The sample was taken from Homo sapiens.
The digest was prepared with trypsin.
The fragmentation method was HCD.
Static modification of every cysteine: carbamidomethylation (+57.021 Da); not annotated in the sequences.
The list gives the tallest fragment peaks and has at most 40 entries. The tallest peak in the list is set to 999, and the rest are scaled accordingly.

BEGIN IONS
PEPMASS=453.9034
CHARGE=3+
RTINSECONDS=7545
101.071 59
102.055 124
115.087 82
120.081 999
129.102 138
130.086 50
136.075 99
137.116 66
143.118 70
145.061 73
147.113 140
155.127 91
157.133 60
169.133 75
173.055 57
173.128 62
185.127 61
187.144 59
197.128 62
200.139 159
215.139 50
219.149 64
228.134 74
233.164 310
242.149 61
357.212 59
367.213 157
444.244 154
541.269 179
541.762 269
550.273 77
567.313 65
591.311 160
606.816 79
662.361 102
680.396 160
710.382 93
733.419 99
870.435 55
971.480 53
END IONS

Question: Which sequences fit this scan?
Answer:
1) FIQTFGKEFDK [99%]

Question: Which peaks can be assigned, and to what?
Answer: {"immonium Q": 101.071, "immonium E": 102.055, "immonium F": 120.081, "y(1)-H2O+": 129.102, "y(1)-NH3+": 130.086, "y(1)+": 147.113, "a(2)+": 233.164, "int(IQ)": 242.149, "b(9)-NH3++": 541.269, "y(9)-NH3++": 541.762, "y(9)++": 550.273, "y(10)++": 606.816, "y(7)+": 870.435, "y(8)+": 971.480}

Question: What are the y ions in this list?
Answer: y1, y7, y8, y9 and y10.

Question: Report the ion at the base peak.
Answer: The m/z 120.081 peak is immonium F, meaning the immonium ion of phenylalanine.

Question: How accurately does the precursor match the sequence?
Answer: A theoretical m/z of 453.9030 puts the error at +1.0 ppm.